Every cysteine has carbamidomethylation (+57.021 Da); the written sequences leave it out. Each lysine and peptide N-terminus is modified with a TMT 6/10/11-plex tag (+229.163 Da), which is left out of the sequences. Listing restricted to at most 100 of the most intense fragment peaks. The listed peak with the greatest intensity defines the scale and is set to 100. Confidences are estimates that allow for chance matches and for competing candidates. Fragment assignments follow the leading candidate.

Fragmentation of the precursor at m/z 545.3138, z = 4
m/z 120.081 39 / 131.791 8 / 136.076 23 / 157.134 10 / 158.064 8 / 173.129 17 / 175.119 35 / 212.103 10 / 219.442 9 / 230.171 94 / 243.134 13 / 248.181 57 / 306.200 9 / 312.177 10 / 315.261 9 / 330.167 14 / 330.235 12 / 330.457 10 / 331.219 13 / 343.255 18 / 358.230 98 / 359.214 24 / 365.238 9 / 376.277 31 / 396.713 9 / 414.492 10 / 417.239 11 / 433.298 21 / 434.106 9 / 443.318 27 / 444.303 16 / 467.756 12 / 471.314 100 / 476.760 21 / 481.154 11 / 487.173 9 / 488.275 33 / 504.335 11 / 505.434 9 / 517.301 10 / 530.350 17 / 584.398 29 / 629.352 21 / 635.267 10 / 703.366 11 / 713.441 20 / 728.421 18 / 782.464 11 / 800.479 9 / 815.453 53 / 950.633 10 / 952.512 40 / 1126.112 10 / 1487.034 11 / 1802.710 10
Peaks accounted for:
mz,ion
175.119,y1 +R
312.177,y2 +H
629.352,y5 +GFL
728.421,y6 +V
815.453,y7 +S
952.512,y8 +H
476.760,y8(2+)
358.230,b1 +Q
471.314,b2 +I
584.398,b3 +L
713.441,b4 +E
800.479,b5 +S
467.756,y8-H2O(2+)
782.464,b5-H2O
330.235,a1
443.318,a2
243.134,int LE
330.167,int LES
120.081,imm F
230.171,intact tag
Best match: QILESIEAIHSVGFLHR
Posterior probability: 0.99
Other possibilities: none close
Modifications: only the fixed ones; Bonds covered: 11 of 16; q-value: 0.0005; Order not fixed by the main ion series: I6-I9, G13-L15

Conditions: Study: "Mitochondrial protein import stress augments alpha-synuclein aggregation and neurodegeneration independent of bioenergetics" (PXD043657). This one is from Mus musculus. The sample: material: spinal cord, Triton X-100 insoluble fraction; extract: 0.5% Triton X-100 insoluble fraction. Digestion protease: trypsin. Analysis was carried out on Orbitrap Fusion Lumos.